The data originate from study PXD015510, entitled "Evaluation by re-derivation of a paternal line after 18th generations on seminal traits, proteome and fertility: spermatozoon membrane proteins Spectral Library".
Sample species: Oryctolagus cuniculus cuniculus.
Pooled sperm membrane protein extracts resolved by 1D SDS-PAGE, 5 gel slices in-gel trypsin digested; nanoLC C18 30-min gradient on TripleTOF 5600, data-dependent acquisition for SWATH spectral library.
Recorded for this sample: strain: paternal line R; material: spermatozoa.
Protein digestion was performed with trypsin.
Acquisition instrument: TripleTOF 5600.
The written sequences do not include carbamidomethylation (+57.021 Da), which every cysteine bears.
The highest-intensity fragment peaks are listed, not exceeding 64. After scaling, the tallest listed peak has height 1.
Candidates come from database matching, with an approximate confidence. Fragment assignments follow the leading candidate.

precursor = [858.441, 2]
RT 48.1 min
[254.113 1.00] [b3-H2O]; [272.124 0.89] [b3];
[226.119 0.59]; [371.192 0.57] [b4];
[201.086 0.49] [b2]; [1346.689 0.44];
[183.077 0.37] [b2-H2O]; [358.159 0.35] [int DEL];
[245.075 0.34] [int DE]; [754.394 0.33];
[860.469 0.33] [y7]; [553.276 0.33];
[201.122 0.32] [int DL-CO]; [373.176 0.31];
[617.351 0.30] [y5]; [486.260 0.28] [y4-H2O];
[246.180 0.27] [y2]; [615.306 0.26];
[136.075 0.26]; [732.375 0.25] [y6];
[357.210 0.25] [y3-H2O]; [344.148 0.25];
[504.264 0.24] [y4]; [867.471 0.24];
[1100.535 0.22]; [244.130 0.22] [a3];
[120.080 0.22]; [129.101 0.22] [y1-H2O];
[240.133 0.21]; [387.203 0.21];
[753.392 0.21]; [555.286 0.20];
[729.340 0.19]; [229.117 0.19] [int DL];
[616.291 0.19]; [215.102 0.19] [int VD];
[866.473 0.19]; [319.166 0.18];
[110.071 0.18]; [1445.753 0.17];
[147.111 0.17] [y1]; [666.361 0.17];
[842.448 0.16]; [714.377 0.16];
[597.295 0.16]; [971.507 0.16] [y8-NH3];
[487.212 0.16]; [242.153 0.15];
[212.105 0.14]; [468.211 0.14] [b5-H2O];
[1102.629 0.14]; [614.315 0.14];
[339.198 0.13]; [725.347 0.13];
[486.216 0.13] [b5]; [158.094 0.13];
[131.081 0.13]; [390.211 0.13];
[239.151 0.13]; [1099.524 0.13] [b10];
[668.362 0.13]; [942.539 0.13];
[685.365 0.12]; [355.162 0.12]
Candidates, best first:
  [+42.0106]-ASAVDELQKDLEEVK [99%]
Mods: acetylation on the N-terminus | Chemical formula: C73H122N18O29 | Share of listed intensity explained: 49% | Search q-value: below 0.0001 | Species: Oryctolagus cuniculus | Precursor neutral mass: 1714.867 Da | Order taken from the database: A1-S2, E6-Q8